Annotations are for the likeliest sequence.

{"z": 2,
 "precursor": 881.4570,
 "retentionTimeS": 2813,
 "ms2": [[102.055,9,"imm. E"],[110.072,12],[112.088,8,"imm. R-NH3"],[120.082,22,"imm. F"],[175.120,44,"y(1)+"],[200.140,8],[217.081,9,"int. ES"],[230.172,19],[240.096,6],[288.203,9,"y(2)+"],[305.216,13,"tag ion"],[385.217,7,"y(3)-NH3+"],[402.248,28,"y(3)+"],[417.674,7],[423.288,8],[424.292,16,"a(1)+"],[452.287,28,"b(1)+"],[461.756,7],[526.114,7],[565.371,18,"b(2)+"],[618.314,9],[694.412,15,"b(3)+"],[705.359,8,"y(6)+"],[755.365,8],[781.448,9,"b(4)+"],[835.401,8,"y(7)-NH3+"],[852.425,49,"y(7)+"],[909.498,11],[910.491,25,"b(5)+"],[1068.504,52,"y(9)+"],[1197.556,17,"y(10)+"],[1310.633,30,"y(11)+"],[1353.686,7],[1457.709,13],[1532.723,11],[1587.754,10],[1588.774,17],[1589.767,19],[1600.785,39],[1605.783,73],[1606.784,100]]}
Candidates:
1. (+304.21)-FLESEFSSENLR: almost certain
Precursor mass error: +5.0 ppm | Matched intensity: 52% | Backbone bonds with an ion: 9 of 11

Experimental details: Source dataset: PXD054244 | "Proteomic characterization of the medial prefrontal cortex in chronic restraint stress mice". In terms of species, the sample is from Mus musculus. Experimental condition: material: medial prefrontal cortex. The digestion used trypsin. Acquisition was done on Orbitrap Fusion Lumos.